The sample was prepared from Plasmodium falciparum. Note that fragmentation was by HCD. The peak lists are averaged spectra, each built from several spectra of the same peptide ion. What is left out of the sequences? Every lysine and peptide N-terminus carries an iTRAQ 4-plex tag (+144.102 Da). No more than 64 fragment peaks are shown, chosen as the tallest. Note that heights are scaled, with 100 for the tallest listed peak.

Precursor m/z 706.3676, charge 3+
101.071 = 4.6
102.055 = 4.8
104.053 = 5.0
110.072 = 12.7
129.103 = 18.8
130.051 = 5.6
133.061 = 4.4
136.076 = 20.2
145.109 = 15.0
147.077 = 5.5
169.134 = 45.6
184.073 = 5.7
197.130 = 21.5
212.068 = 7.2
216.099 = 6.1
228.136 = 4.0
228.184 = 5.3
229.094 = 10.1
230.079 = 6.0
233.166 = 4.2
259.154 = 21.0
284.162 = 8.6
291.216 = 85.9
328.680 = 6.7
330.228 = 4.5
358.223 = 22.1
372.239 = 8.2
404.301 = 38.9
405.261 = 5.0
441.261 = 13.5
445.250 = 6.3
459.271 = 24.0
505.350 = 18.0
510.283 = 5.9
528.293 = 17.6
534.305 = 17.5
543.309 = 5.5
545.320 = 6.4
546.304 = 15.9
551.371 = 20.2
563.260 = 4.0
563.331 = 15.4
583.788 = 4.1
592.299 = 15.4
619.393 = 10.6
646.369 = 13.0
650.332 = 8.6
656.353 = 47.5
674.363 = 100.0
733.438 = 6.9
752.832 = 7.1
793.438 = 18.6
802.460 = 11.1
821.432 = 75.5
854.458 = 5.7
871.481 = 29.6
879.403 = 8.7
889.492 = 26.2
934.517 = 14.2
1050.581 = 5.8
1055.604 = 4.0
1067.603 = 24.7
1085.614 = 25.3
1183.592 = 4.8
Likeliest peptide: NVTSQFIPVSS(ph)NNTLK - 85%; NVTSQFIPVS(ph)SNNTLK - 15%
Localization is not certain.
PTMs: phosphorylation on S11
Chemical formula: C84[13C]6H150N23[15N]2O31P
Monoisotopic mass: 2116.0809 Da
Explained intensity: 72%
Backbone bonds with an ion: 12 of 15
Order taken from the database: P8-S11
Interpreted peaks (best match): Q immonium = 101.071, cleaved tag = 145.109, PV-CO internal = 169.134, PV internal = 197.130, SQ internal = 216.099, NN internal = 229.094, b1 = 259.154, PVS internal = 284.162, y1 = 291.216, a2 = 330.228, b2 = 358.223, y2 = 404.301, b3-H2O = 441.261, y7-H3PO4(2+) = 445.250, b3 = 459.271, y3 = 505.350, b4-H2O = 528.293, y9-H3PO4(2+) = 543.309, b4 = 546.304, y9-NH3(2+) = 583.788, y9(2+) = 592.299, y4 = 619.393, a5 = 646.369, b5-H2O = 656.353, b5 = 674.363, y5 = 733.438, a6 = 793.438, y6-H3PO4 = 802.460, b6 = 821.432, y7-H3PO4 = 889.492, b7 = 934.517, y9-H3PO4 = 1085.614, y9 = 1183.592